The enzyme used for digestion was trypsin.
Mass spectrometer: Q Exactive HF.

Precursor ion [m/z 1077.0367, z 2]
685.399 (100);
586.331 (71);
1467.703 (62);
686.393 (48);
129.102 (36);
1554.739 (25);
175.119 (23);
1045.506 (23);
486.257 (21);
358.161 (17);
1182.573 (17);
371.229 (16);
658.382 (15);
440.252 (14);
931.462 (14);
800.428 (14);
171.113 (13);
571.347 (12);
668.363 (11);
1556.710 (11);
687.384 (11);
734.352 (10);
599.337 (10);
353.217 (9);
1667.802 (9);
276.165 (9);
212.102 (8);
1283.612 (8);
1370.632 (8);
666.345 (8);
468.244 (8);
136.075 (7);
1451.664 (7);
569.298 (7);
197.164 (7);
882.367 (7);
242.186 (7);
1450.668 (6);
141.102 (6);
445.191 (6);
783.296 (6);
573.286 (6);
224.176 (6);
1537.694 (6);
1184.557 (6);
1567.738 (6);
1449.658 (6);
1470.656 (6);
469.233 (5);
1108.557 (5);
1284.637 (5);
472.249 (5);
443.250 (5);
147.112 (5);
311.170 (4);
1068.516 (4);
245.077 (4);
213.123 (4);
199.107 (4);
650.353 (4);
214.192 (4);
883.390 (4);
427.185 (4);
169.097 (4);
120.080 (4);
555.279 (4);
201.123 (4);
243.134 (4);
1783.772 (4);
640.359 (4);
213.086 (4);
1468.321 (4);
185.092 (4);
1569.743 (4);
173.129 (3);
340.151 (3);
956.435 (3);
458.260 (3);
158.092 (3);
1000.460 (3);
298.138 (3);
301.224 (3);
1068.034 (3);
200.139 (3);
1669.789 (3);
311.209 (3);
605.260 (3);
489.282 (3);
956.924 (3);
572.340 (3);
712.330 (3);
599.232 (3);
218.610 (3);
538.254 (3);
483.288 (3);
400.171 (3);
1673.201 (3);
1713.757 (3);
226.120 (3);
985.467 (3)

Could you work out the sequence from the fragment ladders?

Precursor m/z = 1077.0367, charge = 2+, neutral mass = 2152.059 Da.

y ladder as read from the C-terminus, with water plus a proton (19.018) as the base:
y1 175.119: +156.101 = R
y2 276.165: +101.046 = T
y4 489.282: +213.117 = a gap consistent with G + R, or N + V
y5 586.331: +97.049 = P
y6 685.399: +99.068 = V
y7 800.428: +115.029 = D
y8 931.462: +131.034 = M
y9 1045.506: +114.044 = N
y10 1182.573: +137.067 = H
y11 1283.612: +101.039 = T
y12 1370.632: +87.020 = S
y13 1467.703: +97.071 = P
y14 1554.739: +87.036 = S
Gap between the last y ion and the whole peptide (MH+): 598.33 = an unread stretch

b ions read from the N-terminal end; the starting point is a proton (1.007):
b2 242.186: +241.179 = a gap consistent with K + L/I
b3 371.229: +129.043 = E
b4 486.257: +115.028 = D
b5 599.337: +113.080 = L/I
b 1108.557: +509.220 = an unread stretch
b 1567.738: +459.181 = an unread stretch

What the steps support is {241.179}EDLSPSTHNMDVP{213.117}TR; they leave the rest open. L is written for L/I.

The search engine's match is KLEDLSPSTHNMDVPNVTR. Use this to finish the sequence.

241.179 = KL (calculated 241.179)
213.117 = NV (calculated 213.111)
Total: 2152.058 Da calculated, 2152.059 Da from the precursor.

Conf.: confident
Peak assignments:
y1-NH3	158.092
LS-CO internal	173.129
y1	175.119
SP internal	185.092
LS internal	201.123
PN internal	212.102
a2	214.192
b2-H2O	224.176
b2	242.186
LE internal	243.134
ED internal	245.077
y2	276.165
VPN internal	311.170
LED-H2O internal	340.151
b3-H2O	353.217
LED internal	358.161
b3	371.229
EDLS internal	445.191
a4	458.260
b4-H2O	468.244
b4-NH3	469.233
y4-NH3	472.249
b4	486.257
y4	489.282
y5-NH3	569.298
a5	571.347
y5	586.331
b5	599.337
b6-H2O	668.363
y6	685.399
y13++	734.352
y7	800.428
y8	931.462
y17++	956.435
y9	1045.506
precursor-H2O++	1068.034
precursor-NH3++	1068.516
b10	1108.557
y10	1182.573
y11	1283.612
y12	1370.632
b13-H2O	1450.668
b13-NH3	1451.664
y13	1467.703
y14-NH3	1537.694
y14	1554.739
b14	1567.738
y15	1667.802